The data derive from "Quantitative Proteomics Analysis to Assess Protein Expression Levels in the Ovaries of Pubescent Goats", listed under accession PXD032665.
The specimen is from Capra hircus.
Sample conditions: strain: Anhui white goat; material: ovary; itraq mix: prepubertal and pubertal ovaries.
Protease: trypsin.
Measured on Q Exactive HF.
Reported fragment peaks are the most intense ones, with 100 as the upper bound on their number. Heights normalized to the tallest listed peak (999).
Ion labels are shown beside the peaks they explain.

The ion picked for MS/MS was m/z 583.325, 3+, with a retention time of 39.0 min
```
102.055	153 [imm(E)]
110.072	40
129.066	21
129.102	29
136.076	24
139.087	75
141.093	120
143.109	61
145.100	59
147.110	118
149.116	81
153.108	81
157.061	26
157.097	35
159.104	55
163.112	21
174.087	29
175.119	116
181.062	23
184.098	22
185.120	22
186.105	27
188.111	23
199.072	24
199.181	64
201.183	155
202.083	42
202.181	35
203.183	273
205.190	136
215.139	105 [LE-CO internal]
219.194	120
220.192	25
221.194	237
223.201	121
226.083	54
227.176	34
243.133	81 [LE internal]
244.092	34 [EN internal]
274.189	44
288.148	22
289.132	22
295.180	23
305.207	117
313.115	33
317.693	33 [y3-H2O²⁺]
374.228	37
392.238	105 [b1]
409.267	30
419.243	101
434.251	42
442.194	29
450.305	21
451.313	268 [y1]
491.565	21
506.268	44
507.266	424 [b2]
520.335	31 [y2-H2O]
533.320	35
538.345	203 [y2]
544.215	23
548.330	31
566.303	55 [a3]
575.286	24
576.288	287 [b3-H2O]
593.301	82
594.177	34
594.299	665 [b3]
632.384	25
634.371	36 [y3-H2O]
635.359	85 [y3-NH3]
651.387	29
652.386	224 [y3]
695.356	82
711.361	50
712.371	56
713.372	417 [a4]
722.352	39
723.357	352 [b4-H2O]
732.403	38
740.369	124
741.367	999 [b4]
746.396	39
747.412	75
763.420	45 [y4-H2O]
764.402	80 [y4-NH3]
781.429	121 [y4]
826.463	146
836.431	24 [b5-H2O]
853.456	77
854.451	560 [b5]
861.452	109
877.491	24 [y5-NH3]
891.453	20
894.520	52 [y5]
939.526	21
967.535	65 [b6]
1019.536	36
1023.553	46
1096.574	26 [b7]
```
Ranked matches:
#1 [iTRAQ8plex]-SDSFLLENSK[iTRAQ8plex] [99%]
Mods: an iTRAQ 8-plex tag on the N-terminus and an iTRAQ 8-plex tag on K10
Matched intensity: 57%
Cleavages seen: 9 of 9
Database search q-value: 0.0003
Order not fixed by the main ion series: none